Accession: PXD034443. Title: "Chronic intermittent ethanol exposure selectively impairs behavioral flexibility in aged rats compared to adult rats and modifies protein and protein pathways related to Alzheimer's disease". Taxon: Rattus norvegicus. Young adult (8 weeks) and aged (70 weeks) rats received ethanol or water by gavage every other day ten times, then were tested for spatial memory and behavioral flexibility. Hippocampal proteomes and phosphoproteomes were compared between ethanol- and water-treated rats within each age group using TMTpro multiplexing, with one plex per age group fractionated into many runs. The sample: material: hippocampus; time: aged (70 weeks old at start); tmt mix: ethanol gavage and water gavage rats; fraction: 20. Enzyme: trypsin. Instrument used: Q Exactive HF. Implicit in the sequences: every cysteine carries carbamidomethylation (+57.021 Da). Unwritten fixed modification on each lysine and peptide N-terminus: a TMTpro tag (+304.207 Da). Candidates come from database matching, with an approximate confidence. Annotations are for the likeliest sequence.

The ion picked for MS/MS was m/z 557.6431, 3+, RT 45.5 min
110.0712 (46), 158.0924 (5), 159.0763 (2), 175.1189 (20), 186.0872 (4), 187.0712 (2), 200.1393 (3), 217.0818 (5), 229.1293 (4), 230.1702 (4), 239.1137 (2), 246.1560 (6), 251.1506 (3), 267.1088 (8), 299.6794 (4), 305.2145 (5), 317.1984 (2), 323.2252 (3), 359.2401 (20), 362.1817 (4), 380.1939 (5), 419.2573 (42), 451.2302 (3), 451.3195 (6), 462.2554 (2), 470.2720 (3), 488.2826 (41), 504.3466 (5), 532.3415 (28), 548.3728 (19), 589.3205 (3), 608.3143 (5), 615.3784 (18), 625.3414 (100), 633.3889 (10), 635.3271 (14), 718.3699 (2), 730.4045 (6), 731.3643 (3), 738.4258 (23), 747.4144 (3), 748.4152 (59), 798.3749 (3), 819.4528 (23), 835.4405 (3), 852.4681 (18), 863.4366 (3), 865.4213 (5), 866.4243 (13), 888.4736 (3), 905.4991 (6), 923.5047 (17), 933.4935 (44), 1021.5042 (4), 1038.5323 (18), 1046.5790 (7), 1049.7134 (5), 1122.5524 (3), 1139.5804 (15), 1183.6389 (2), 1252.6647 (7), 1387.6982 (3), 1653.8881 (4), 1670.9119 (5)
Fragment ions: y(1) +R 175.1189; y(2) +A 246.1560; y(3) +L 359.2401; y(4) +E 488.2826; y(5) +H 625.3414; y(6) +I 738.4258; y(7) +N 852.4681; y(8) +A 923.5047; y(8)^2 462.2554; y(9) +D 1038.5323; y(10) +T 1139.5804; y(11) +L 1252.6647; b(1) +N 419.2573; b(2) +L 532.3415; b(3) +T 633.3889; b(4) +D 748.4152; b(5) +A 819.4528; b(6) +N 933.4935; b(7) +I 1046.5790; b(8) +H 1183.6389; y(1)-17 158.0924; y(2)-17 229.1293; y(4)-18 470.2720; y(5)-17 608.3143; y(7)-17 835.4405; y(8)-18 905.4991; y(9)-17 1021.5042; y(10)-17 1122.5524; b(3)-18 615.3784; b(4)-18 730.4045; a(2) 504.3466; parent 1670.9119; int DA-28 159.0763; int AN 186.0872; int DA 187.0712; int TD 217.0818; int HE-28 239.1137; int IH 251.1506; int HE 267.1088; int IHE-18 362.1817; int IHE 380.1939; int HELA 451.2302; Imm-H 110.0712; whole tag 305.2145
Best candidate: NLTDANIHELAR
P(correct): 0.99
PTMs: only the fixed ones
Chemical formula: C65[13C]7H120N20[15N]2O23
Mass error: +0.1 ppm
Bond coverage: 11 of 11
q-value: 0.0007
Neutral mass: 1669.907 Da
Termini: one end was not made by the enzyme